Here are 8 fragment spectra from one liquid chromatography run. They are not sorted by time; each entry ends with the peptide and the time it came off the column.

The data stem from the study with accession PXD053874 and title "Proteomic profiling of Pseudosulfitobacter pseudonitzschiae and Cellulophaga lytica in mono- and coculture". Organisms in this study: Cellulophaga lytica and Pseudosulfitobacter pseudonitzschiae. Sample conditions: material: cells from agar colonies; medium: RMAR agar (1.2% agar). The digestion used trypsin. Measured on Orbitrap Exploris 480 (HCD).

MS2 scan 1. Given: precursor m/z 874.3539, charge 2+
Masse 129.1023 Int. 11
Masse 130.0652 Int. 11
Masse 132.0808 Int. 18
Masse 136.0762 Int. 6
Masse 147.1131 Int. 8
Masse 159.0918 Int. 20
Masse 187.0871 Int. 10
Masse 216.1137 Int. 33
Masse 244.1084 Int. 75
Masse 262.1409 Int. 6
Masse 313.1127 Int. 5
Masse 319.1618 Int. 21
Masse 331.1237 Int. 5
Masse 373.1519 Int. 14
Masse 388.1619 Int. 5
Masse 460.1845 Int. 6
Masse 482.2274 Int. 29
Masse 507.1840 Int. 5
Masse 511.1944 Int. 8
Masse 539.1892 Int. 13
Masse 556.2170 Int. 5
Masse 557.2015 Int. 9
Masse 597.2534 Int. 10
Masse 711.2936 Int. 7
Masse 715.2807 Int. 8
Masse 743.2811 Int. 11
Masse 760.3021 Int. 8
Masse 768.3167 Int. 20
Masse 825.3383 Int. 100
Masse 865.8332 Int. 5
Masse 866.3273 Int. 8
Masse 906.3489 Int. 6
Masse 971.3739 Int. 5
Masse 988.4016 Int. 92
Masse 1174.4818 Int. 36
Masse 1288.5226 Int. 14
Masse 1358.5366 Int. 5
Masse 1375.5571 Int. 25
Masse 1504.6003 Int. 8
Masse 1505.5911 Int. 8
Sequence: GWESNWYGGNDYGDK
Match confidence: secure, 99%
Not ruled out: none found
Peak annotations: 147.1131 = y1, 262.1409 = y2, 319.1618 = y3, 482.2274 = y4, 597.2534 = y5, 711.2936 = y6, 768.3167 = y7, 825.3383 = y8, 988.4016 = y9, 1174.4818 = y10, 1288.5226 = y11, 1375.5571 = y12, 1504.6003 = y13, 244.1084 = b2, 373.1519 = b3, 460.1845 = b4, 760.3021 = b6, 129.1023 = y1-H2O, 971.3739 = y9-NH3, 1358.5366 = y12-NH3, 556.2170 = b5-H2O, 557.2015 = b5-NH3, 743.2811 = b6-NH3, 906.3489 = b7-NH3, 216.1137 = a2, 865.8332 = prec-NH3(2+), 313.1127 = int(ESN-H2O), 331.1237 = int(ESN), 388.1619 = int(SNW), 136.0762 = Y immonium, 159.0918 = W immonium, 866.3273 = prec-NH3(2+) 13C, 1505.5911 = y13 13C
Recorded at 30.8 min

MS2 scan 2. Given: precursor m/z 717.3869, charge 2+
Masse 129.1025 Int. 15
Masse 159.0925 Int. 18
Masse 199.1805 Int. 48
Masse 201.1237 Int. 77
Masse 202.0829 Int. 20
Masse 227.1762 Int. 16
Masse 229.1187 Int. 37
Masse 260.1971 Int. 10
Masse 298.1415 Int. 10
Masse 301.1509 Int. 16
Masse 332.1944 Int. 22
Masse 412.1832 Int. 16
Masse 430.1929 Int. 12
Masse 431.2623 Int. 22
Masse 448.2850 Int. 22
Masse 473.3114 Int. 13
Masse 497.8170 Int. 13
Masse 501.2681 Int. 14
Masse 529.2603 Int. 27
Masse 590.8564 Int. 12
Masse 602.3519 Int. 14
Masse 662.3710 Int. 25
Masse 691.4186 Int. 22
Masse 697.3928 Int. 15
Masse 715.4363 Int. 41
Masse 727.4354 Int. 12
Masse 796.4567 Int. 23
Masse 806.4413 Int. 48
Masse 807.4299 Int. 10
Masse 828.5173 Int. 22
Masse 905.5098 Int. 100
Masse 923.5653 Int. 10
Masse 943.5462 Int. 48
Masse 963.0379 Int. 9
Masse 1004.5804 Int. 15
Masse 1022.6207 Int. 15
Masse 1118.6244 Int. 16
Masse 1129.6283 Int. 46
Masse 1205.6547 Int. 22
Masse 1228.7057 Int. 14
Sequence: DISNVVDFIVNAK
Match confidence: secure, 99%
Not ruled out: none found
Peak annotations: 332.1944 = y3, 431.2623 = y4, 691.4186 = y6, 806.4413 = y7, 905.5098 = y8, 1004.5804 = y9, 1118.6244 = y10, 1205.6547 = y11, 229.1187 = b2, 430.1929 = b4, 529.2603 = b5, 129.1025 = y1-H2O, 298.1415 = b3-H2O, 412.1832 = b4-H2O, 201.1237 = a2, 501.2681 = a5, 202.0829 = int(SN), 301.1509 = int(SNV)
Another precursor seems to contribute: IIDKKEPVVWDILENVLK, charge 3, m/z 717.75; its peaks: 227.1762 = b2, 260.1971 = y2, 473.3114 = y4, 602.3519 = y5, 715.4363 = y6, 727.4354 = b6, 828.5173 = y7, 943.5462 = y8, 1022.6207 = b9, 1129.6283 = y9
Recorded at 50.2 min

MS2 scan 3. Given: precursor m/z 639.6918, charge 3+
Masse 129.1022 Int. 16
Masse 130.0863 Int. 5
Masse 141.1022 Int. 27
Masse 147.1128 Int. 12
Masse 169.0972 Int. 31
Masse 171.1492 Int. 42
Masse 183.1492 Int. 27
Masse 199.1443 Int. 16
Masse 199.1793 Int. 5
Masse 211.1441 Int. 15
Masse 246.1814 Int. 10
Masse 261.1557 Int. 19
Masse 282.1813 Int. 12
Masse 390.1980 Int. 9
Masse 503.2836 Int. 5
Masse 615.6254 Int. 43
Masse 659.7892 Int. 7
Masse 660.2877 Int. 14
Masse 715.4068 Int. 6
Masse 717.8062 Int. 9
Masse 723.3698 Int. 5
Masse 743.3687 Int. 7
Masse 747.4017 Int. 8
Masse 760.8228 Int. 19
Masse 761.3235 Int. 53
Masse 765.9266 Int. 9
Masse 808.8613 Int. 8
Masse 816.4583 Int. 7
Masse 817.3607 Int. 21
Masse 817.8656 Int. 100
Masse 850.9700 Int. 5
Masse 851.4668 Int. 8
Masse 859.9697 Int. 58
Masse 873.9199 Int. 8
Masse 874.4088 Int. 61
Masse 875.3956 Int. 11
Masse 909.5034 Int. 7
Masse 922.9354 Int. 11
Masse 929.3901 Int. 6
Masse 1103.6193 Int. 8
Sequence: VVSTTLNVDLKSGNKDVK
Match confidence: probable, 90%
Not ruled out: none found
Peak annotations: 147.1128 = y1, 246.1814 = y2, 747.4017 = y7, 765.9266 = y14(2+), 816.4583 = y15(2+), 859.9697 = y16(2+), 909.5034 = y17(2+), 199.1443 = b2, 715.4068 = b7, 129.1022 = y1-H2O, 130.0863 = y1-NH3, 850.9700 = y16-H2O(2+), 171.1492 = a2, 851.4668 = y16-H2O(2+) 13C
Recorded at 18.9 min

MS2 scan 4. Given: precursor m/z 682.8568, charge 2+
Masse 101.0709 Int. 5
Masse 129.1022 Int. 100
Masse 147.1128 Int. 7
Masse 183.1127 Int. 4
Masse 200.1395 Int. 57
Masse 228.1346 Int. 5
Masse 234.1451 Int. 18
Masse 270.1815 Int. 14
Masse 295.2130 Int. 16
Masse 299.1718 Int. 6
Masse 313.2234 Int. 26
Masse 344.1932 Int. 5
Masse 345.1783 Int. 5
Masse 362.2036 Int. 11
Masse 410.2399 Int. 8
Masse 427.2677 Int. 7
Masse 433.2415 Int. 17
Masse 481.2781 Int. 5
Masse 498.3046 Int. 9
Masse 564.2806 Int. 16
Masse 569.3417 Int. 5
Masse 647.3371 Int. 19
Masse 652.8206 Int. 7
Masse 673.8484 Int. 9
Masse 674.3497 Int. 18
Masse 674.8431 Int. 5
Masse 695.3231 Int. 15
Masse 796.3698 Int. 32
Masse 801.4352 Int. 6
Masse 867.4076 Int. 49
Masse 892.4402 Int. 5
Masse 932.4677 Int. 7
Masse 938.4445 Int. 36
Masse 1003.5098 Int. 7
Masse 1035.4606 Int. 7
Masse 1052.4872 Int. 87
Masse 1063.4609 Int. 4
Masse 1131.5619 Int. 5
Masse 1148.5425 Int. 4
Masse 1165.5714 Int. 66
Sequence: AKINAATMMAQSK
Match confidence: secure, 99%
Not ruled out: none found
Peak annotations: 147.1128 = y1, 234.1451 = y2, 362.2036 = y3, 433.2415 = y4, 564.2806 = y5, 695.3231 = y6, 796.3698 = y7, 867.4076 = y8, 938.4445 = y9, 1052.4872 = y10, 1165.5714 = y11, 647.3371 = y12(2+), 200.1395 = b2, 313.2234 = b3, 427.2677 = b4, 498.3046 = b5, 569.3417 = b6, 801.4352 = b8, 932.4677 = b9, 1003.5098 = b10, 1131.5619 = b11, 129.1022 = y1-H2O, 344.1932 = y3-H2O, 345.1783 = y3-NH3, 1035.4606 = y10-NH3, 1148.5425 = y11-NH3, 183.1127 = b2-NH3, 295.2130 = b3-H2O, 410.2399 = b4-NH3, 481.2781 = b5-NH3, 673.8484 = prec-H2O(2+), 228.1346 = int(IN), 299.1718 = int(INA), 101.0709 = Q immonium
Recorded at 17.2 min

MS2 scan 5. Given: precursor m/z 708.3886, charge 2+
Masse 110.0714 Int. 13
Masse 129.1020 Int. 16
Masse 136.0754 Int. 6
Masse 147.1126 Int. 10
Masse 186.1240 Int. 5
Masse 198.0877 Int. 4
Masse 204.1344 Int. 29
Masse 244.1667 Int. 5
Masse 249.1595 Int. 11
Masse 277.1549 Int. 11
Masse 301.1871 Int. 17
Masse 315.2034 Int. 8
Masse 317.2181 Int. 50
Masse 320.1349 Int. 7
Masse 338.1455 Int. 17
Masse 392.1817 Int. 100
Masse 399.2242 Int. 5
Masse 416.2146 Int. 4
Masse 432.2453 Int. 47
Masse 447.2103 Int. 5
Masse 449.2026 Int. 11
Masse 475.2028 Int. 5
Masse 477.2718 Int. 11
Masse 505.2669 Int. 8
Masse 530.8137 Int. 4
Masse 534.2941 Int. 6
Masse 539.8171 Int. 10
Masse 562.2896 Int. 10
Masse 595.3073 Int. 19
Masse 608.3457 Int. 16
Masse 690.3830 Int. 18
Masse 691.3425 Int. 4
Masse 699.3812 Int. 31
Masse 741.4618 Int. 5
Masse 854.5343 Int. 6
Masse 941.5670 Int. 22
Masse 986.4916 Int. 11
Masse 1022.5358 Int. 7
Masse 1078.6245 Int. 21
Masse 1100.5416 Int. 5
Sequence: EAHHSIILVDGPK
Match confidence: secure, 99%
Not ruled out: none found
Peak annotations: 147.1126 = y1, 244.1667 = y2, 301.1871 = y3, 416.2146 = y4, 854.5343 = y8, 941.5670 = y9, 1078.6245 = y10, 539.8171 = y10(2+), 608.3457 = y11(2+), 338.1455 = b3, 475.2028 = b4, 129.1020 = y1-H2O, 530.8137 = y10-H2O(2+), 320.1349 = b3-H2O, 447.2103 = a4, 699.3812 = prec-H2O(2+), 110.0714 = H immonium
Recorded at 17.8 min

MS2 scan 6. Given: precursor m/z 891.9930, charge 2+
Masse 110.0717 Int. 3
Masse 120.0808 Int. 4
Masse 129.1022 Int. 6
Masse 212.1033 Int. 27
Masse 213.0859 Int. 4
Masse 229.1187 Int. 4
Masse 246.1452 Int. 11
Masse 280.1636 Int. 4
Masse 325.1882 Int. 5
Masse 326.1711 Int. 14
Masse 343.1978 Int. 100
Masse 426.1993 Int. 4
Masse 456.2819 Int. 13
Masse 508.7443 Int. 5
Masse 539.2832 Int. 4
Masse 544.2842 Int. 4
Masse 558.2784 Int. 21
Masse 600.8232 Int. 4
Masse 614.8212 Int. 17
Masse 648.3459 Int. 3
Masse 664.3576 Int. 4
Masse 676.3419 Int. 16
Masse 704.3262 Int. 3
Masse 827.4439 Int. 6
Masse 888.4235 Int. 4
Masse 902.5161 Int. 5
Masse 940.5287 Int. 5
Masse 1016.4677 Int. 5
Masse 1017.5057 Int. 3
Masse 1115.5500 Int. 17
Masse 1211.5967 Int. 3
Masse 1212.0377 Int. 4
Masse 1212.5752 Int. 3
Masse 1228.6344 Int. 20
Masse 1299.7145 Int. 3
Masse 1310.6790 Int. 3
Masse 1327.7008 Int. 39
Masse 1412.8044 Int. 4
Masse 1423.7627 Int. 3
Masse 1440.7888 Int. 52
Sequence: NPDVIHPDQVLVIPNL
Match confidence: secure, 99%
Not ruled out: none found
Peak annotations: 246.1452 = y2, 343.1978 = y3, 456.2819 = y4, 212.1033 = b2, 426.1993 = b4, 539.2832 = b5, 676.3419 = b6, 888.4235 = b8, 508.7443 = b9(2+), 1115.5500 = b10, 558.2784 = b10(2+), 1228.6344 = b11, 614.8212 = b11(2+), 1327.7008 = b12, 664.3576 = b12(2+), 1440.7888 = b13, 229.1187 = y2-NH3, 325.1882 = y3-H2O, 326.1711 = y3-NH3, 1211.5967 = b11-NH3, 1310.6790 = b12-NH3, 1423.7627 = b13-NH3, 648.3459 = a6, 1299.7145 = a12, 213.0859 = int(PD), 110.0717 = H immonium
Recorded at 42.5 min

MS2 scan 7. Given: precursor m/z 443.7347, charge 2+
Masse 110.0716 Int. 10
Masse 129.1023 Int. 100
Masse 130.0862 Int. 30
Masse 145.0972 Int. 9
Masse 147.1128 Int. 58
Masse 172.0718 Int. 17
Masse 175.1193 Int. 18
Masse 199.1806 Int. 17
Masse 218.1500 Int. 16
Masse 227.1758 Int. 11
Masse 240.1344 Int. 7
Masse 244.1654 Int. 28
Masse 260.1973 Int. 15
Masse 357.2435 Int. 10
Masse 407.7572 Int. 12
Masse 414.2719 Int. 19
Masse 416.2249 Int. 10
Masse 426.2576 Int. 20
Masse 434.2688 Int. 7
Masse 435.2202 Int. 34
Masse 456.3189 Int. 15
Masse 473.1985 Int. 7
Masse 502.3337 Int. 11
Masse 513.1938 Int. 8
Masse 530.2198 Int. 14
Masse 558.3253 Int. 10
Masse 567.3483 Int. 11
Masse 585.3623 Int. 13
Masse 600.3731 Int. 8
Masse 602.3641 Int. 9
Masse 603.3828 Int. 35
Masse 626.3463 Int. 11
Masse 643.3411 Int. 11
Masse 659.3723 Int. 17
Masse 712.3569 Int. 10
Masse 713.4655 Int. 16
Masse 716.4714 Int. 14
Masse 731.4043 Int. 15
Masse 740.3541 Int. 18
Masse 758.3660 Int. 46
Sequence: KDNDGPLK
Match confidence: secure, 99%
Not ruled out: none found
Peak annotations: 147.1128 = y1, 260.1973 = y2, 414.2719 = y4, 643.3411 = y6, 758.3660 = y7, 473.1985 = b4, 530.2198 = b5, 740.3541 = b7, 129.1023 = y1-H2O, 130.0862 = y1-NH3, 513.1938 = b5-NH3, 712.3569 = a7, 435.2202 = prec-NH3(2+)
Recorded at 8.0 min

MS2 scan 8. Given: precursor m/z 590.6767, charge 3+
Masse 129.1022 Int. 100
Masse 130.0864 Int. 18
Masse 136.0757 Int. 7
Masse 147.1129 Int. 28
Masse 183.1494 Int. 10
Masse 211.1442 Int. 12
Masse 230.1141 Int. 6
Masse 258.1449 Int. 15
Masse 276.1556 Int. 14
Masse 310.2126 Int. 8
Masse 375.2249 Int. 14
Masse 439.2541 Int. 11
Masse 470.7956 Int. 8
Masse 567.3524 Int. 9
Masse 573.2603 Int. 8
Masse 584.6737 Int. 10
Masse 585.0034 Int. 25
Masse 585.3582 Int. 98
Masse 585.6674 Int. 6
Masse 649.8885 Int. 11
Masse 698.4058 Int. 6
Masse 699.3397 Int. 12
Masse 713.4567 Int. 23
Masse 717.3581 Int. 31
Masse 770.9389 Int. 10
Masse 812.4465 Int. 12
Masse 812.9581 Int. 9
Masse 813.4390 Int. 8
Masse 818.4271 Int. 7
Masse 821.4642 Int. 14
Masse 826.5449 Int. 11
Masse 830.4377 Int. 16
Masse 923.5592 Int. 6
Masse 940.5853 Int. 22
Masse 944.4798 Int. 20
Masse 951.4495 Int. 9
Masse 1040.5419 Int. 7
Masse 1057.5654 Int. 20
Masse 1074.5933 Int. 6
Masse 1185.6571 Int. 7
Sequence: KTNQGTSINLKPIVEK
Match confidence: secure, 99%
Not ruled out: none found
Peak annotations: 147.1129 = y1, 276.1556 = y2, 375.2249 = y3, 585.3582 = y5, 713.4567 = y6, 826.5449 = y7, 940.5853 = y8, 470.7956 = y8(2+), 649.8885 = y12(2+), 770.9389 = y14(2+), 821.4642 = y15(2+), 717.3581 = b7, 830.4377 = b8, 944.4798 = b9, 1057.5654 = b10, 1185.6571 = b11, 698.4058 = b13(2+), 129.1022 = y1-H2O, 130.0864 = y1-NH3, 258.1449 = y2-H2O, 567.3524 = y5-H2O, 923.5592 = y8-NH3, 699.3397 = b7-H2O, 1040.5419 = b10-NH3, 584.6737 = prec-H2O(3+), 585.0034 = prec-NH3(3+), 183.1494 = int(PI-CO), 211.1442 = int(PI), 310.2126 = int(PIV), 439.2541 = int(PIVE)
Recorded at 18.9 min